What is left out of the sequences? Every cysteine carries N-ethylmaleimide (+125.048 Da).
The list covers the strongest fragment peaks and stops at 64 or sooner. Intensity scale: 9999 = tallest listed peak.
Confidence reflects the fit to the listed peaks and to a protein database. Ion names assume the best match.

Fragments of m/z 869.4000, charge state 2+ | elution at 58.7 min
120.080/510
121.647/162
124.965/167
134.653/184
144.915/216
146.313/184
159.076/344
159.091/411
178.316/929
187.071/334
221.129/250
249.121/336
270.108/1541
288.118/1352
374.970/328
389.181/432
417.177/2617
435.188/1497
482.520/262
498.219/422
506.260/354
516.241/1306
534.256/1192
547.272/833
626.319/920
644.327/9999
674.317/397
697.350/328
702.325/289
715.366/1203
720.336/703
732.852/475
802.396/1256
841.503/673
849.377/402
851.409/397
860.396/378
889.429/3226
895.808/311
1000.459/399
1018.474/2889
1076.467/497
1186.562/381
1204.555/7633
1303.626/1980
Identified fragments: imm(F) at 120.080, a2 at 159.076, imm(W) at 159.091, b2 at 187.071, internal TF-28 at 221.129, internal TF at 249.121, b3-18 at 270.108, b3 at 288.118, b4-18 at 417.177, b4 at 435.188, internal PPSSE at 498.219, a5 at 506.260, b5-18 at 516.241, b5 at 534.256, y5 at 547.272, y6-18 at 626.319, y6 at 644.327, y7-18 at 697.350, b6-18 at 702.325, y7 at 715.366, b6 at 720.336, y8 at 802.396, b7 at 849.377, parent-18^2 at 860.396, y9 at 889.429, y10-18 at 1000.459, y10 at 1018.474, b10-18 at 1076.467, y11 at 1204.555, y12 at 1303.626
Peptide call: DATFVWESSAPPSSEK
Confidence in the match: confident
Modified residues: none
Molecular formula: C77H112N18O28
Precursor mass error: -2.2 ppm
Explained intensity: 89%
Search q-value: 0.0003

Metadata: Organisms in this study: Yarrowia lipolytica and Rhodotorula toruloides. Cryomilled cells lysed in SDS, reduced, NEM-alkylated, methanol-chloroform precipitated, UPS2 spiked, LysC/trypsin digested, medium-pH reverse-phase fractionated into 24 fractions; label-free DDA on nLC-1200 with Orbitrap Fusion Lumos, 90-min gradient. The sample: strain: IFO0880; material: cells; method: label-free data-dependent acquisition, Orbitrap Fusion Lumos. Protease for the digest: trypsin. MS/MS fragmentation: HCD.